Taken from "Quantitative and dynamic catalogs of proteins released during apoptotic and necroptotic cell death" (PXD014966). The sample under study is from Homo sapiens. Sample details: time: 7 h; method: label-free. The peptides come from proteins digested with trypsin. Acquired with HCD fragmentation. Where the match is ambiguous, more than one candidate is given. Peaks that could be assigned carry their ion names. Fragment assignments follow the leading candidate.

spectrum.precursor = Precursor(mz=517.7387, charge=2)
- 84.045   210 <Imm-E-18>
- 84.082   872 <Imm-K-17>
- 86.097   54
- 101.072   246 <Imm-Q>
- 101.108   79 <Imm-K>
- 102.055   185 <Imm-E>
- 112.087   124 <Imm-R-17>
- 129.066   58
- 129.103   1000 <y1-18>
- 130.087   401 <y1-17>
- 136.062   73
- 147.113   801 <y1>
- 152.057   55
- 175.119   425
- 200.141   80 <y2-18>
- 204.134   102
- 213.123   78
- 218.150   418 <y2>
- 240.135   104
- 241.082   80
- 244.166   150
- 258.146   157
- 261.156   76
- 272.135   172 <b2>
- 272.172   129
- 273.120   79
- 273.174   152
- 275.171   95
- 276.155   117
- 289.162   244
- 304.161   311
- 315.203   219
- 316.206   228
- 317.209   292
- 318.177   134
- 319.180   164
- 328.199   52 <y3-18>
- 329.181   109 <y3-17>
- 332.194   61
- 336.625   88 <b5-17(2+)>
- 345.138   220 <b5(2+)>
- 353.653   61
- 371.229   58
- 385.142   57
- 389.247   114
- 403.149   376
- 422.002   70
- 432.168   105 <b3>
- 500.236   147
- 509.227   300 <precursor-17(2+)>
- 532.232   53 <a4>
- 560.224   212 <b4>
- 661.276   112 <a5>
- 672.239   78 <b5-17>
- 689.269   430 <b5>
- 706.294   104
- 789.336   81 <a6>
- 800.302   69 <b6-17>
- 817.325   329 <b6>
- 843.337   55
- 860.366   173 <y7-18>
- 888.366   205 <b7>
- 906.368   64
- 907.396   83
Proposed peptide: RDC(cam)QEQAK - confident
Molecular formula: C39H67N15O16S
Calculated mass: 1033.4611 Da
Error: +1.7 ppm
Share of listed intensity explained: 60%
Bonds covered: 6 of 7
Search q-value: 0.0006